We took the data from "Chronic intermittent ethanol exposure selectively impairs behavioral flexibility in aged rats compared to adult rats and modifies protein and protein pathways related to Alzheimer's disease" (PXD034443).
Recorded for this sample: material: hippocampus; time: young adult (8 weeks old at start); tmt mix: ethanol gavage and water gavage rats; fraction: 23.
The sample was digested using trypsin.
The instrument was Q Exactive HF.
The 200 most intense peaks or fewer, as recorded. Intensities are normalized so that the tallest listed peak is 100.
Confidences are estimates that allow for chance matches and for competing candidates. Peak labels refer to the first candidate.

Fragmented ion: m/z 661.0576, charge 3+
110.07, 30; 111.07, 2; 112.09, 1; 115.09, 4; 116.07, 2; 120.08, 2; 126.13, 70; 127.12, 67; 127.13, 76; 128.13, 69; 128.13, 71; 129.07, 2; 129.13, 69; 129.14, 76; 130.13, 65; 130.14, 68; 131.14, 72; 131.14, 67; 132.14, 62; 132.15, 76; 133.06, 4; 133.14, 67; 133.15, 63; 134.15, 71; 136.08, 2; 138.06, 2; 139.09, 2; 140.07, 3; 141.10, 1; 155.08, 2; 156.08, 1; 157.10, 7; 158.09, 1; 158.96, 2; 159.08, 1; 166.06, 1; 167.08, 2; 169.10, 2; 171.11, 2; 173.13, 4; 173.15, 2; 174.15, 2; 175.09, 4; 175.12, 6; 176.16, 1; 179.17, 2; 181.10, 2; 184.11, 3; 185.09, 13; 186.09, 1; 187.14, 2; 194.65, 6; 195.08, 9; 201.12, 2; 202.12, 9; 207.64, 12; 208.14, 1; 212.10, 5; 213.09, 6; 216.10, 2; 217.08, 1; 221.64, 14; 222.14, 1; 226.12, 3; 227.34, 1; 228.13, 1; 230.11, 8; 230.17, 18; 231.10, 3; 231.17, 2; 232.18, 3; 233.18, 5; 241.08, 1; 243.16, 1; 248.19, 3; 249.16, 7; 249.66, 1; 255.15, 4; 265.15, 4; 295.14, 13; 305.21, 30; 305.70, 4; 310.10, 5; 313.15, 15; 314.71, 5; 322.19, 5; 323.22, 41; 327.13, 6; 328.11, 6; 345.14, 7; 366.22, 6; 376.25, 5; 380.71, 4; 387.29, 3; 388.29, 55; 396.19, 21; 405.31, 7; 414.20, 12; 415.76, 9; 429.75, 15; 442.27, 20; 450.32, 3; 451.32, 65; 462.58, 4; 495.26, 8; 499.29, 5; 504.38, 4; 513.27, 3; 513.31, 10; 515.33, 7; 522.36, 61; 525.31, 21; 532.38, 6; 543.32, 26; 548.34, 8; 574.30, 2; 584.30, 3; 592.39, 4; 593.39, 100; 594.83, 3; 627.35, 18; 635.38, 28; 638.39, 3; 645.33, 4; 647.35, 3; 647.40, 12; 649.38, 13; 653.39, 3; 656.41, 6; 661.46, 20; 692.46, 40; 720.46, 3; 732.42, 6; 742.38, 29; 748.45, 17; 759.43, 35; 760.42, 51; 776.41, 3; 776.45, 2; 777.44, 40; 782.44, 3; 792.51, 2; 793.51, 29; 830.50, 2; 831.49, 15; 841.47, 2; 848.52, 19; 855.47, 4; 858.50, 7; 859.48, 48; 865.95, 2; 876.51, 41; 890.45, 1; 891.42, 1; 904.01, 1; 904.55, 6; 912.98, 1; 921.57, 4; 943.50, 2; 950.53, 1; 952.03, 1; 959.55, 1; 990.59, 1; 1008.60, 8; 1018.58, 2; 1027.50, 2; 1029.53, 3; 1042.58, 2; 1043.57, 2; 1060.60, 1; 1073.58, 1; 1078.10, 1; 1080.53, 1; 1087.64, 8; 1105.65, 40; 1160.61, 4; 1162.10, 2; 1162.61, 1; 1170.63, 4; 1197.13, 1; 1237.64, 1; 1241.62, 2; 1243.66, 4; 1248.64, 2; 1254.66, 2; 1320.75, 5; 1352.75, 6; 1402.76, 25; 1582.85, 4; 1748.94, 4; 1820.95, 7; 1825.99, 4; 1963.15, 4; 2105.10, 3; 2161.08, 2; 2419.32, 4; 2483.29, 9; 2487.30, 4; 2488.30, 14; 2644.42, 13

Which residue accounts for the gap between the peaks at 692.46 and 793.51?
That is a gap of 101.05, so it matches threonine (T) (residue mass 101.05).

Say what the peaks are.
451.32 (y1 +K[TMTpro]), 522.36 (y2 +A), 593.39 (y3 +A), 692.46 (y4 +V), 793.51 (y5 +T), 921.57 (y6 +Q), 1008.60 (y7 +S), 1105.65 (y8 +P), 230.11 (b2 +QT), 345.14 (b3 +D), 777.44 (b4 +K[TMTpro]), 876.51 (b5 +V), 1060.60 (b7 +PS), 594.83 (b8++ +Q), 904.55 (y6-NH3), 990.59 (y7-H2O), 1087.64 (y8-H2O), 212.10 (b2-H2O), 213.09 (b2-NH3), 327.13 (b3-H2O), 328.11 (b3-NH3), 759.43 (b4-H2O), 760.42 (b4-NH3), 380.71 (b4-NH3++), 858.50 (b5-H2O), 859.48 (b5-NH3), 429.75 (b5-H2O++), 1042.58 (b7-H2O), 1043.57 (b7-NH3), 1170.63 (b8-H2O), 202.12 (a2), 848.52 (a5), 157.10 (int(PS-CO)), 167.08 (int(PS-H2O)), 171.11 (int(VA)), 173.13 (int(TV-CO)), 185.09 (int(PS)), 201.12 (int(TV)), 216.10 (int(SQ)), 217.08 (int(TD)), 295.14 (int(PSQ-H2O)), 313.15 (int(PSQ)), 414.20 (int(PSQT)), 504.38 (int(K[TMTpro]V-CO)), 513.27 (int(PSQTV)), 532.38 (int(K[TMTpro]V)), 548.34 (int(DK[TMTpro])), 584.30 (int(PSQTVA)), 647.40 (int(DK[TMTpro]V)), 649.38 (int(TDK[TMTpro])), 748.45 (int(TDK[TMTpro]V)), 305.21 (whole tag), 126.13 (tag reporter), 127.12 (tag reporter), 127.13 (tag reporter), 128.13 (tag reporter), 128.13 (tag reporter), 129.13 (tag reporter), 129.14 (tag reporter), 130.13 (tag reporter), 130.14 (tag reporter), 131.14 (tag reporter), 131.14 (tag reporter), 132.14 (tag reporter), 132.15 (tag reporter), 133.14 (tag reporter), 133.15 (tag reporter), 134.15 (tag reporter)

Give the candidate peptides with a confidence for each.
QTDK[TMTpro]VPSQTVAAK[TMTpro] 99%

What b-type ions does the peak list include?
b2, b3, b4, b5, b7 and b8.